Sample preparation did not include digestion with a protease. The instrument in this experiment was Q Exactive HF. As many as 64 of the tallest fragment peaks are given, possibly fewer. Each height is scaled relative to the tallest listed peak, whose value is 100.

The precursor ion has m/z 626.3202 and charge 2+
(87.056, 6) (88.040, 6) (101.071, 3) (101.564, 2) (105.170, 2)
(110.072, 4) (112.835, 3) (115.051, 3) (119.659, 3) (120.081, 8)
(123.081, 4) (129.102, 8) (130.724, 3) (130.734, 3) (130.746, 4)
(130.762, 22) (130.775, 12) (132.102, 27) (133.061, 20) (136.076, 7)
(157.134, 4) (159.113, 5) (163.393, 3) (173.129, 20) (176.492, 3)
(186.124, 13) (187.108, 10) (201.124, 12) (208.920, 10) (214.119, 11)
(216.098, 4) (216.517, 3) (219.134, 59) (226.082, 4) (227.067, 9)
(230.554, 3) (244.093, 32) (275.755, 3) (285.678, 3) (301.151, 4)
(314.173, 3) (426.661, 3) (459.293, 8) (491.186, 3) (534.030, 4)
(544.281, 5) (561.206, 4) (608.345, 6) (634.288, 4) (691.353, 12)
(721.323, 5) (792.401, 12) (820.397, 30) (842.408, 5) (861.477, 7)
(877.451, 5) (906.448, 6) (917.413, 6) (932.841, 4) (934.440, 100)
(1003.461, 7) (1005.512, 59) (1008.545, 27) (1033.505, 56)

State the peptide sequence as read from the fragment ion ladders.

Charge 2+ and m/z 626.3202 put the neutral mass of the precursor at 1250.626 Da.

In the y series, reading runs from the C-terminus and begins at water plus a proton (19.018):
y1 132.102: +113.084 = L/I
y2 219.134: +87.032 = S
y ion 861.477: +642.343 = residues left unassigned
y ion 1008.545: +147.068 = F
From the end of the y ladder to the whole peptide (MH+): 243.09 = perhaps D + Q, or E + N, or G + W (order unknown)

The b ions, taken from the N-terminus, build up from a proton (1.007):
b2 244.093: +243.086 = perhaps D + Q, or E + N, or G + W (order unknown)
b ion 634.288: +390.195 = residues left unassigned
b ion 721.323: +87.035 = S
b ion 820.397: +99.074 = V
b ion 934.440: +114.043 = N
b ion 1033.505: +99.065 = V
MH+ minus water minus the last b ion: 200.12 = perhaps L/I + S, or T + V (order unknown)

b 634.288 plus y 861.477 differs from the neutral mass plus two protons by 243.12 = perhaps D + K, or R + S (order unknown)

Together the steps give {243.086}F{243.12}SVNVSL, with each open stretch written as its mass. Mass does not tell L from I, so L stands for either.

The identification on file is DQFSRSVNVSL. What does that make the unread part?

243.086 = DQ (calculated 243.086)
243.12 = SR (calculated 243.133)
Total: 1250.626 Da calculated, 1250.626 Da from the precursor.

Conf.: 0.99
Peak identities:
132.102 y1
219.134 y2
861.477 y8
1008.545 y9
244.093 b2
634.288 b5
721.323 b6
820.397 b7
934.440 b8
1033.505 b9
201.124 y2-H2O
226.082 b2-H2O
227.067 b2-NH3
917.413 b8-NH3
88.040 a1
216.098 a2
792.401 a7
906.448 a8
1005.512 a9
159.113 int. SV-CO
186.124 int. VN-CO
187.108 int. SV
214.119 int. VN
301.151 int. SVN
87.056 imm. N
101.071 imm. Q
120.081 imm. F